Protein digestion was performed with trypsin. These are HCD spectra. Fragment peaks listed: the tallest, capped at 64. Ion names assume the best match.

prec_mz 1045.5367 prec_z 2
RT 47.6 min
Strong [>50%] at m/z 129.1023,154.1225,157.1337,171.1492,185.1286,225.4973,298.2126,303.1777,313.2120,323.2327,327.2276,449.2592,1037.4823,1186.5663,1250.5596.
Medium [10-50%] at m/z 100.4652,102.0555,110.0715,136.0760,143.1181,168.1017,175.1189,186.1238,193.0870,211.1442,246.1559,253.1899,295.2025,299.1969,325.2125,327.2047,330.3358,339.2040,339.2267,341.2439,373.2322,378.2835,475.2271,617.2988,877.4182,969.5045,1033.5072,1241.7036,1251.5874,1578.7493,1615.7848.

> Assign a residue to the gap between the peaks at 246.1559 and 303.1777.
Gap of 57.0218 observed, consistent with residue mass 57.0215 for glycine (G).

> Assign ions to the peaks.
175.1189,y1
246.1559,y2
303.1777,y3
475.2271,y5
617.2988,y7
877.4182,y9
1033.5072,y11
1250.5596,y13
1578.7493,y16
185.1286,b2
298.2126,b3
969.5045,y11-CH4SO
1186.5663,y13-CH4SO
1615.7848,y17-CH4SO
157.1337,a2

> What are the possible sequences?
ALLLTNTLGC[+57.0215]GVLM[+15.9949]AAGDGAR 99%

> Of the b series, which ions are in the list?
b2 and b3.

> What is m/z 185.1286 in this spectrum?
The ion b2 accounts for m/z 185.1286: the first 2 residues (AL), charge 1+.

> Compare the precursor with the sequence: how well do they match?
The calculated m/z comes out at 1045.5403, for an error of -3.4 ppm.

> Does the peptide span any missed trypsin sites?
Count: 0.